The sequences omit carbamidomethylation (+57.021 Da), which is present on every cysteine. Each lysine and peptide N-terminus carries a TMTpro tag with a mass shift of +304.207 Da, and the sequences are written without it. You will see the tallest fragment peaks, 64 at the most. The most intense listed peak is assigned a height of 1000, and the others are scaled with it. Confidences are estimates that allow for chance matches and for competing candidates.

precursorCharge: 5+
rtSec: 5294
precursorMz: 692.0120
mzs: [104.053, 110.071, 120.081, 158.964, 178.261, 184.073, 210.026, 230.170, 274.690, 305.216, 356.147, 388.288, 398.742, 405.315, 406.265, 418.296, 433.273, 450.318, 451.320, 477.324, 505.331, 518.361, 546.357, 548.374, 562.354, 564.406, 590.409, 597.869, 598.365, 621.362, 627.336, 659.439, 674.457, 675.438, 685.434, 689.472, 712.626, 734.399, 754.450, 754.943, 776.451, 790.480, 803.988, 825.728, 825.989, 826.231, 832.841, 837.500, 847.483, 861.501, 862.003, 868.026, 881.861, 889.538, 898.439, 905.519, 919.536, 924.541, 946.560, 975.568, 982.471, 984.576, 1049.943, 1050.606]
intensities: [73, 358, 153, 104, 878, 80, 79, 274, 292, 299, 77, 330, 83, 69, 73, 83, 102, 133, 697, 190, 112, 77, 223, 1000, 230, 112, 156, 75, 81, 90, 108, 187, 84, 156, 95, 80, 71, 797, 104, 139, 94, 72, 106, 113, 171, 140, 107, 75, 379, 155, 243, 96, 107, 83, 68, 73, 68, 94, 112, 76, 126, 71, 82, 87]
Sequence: TVGGDLVEKVDLIDKFEHPK (confident)
Molecular formula: C133[13C]28H263N29[15N]8O44 | Precursor mass error: +1.6 ppm | Explained intensity: 52% | Protein: Phenylalanine--tRNA ligase, mitochondrial (Fars2, Q99M01) | Observed mass: 3455.024 Da | Order taken from the database: G4-D5, E8-K9, D14-E17
Ion assignments:
110.07	imm H
120.08	imm F
274.69	y2(2+)
305.22	intact tag
406.27	b1
451.32	y1
505.33	b2
548.37	y2
562.35	b3
685.43	y3
734.40	b5
754.45	b9(2+)
754.94	y7(2+)
776.45	int. EKVD
803.99	b10(2+)
837.50	y13(3+)
847.48	b6
861.50	b11(2+)
862.00	b11(2+) iso1
868.03	y9(2+)
924.54	b17(3+)
946.56	b7
984.58	y18(3+)

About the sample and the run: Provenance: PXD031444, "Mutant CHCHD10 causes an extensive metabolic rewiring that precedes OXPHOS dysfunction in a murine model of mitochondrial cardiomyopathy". The sample originates from Mus musculus. The sample: material: heart. For digestion, trypsin was used. Instrument: Orbitrap Fusion Lumos; fragmentation: HCD.